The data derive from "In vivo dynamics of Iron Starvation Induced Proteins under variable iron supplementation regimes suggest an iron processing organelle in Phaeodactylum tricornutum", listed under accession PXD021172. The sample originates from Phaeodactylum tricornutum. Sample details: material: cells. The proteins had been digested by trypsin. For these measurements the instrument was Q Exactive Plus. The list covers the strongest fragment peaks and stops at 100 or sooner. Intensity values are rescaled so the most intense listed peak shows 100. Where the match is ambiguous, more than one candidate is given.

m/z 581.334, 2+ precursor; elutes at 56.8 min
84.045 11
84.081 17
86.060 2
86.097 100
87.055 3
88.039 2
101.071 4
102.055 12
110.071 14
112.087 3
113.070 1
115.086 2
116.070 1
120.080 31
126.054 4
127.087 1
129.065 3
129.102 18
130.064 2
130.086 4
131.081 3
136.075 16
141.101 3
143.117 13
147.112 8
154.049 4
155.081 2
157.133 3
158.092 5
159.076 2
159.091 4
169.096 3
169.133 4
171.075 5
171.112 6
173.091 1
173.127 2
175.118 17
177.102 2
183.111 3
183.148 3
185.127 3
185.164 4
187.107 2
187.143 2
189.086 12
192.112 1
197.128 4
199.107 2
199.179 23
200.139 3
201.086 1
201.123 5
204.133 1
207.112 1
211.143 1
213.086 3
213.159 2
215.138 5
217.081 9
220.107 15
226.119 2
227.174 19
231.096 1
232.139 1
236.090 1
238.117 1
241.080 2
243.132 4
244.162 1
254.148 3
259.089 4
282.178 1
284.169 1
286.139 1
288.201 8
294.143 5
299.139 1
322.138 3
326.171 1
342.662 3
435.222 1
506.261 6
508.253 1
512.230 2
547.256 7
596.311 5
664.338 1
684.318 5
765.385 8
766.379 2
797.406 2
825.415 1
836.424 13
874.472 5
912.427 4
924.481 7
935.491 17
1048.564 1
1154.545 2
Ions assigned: 175.118 [y1+], 232.139 [y2+], 664.338 [y5+], 765.385 [y6+], 836.424 [y7+], 935.491 [y8+], 1048.564 [y9+], 227.174 [b2+], 158.092 [y1-NH3+], 199.179 [a2+], 86.097 [imm. L/I], 112.087 [imm. R-NH3], 120.080 [imm. F]
Sequence: ILVATD(+57.02)LFGR
Match confidence: 0.70
Alternatives: none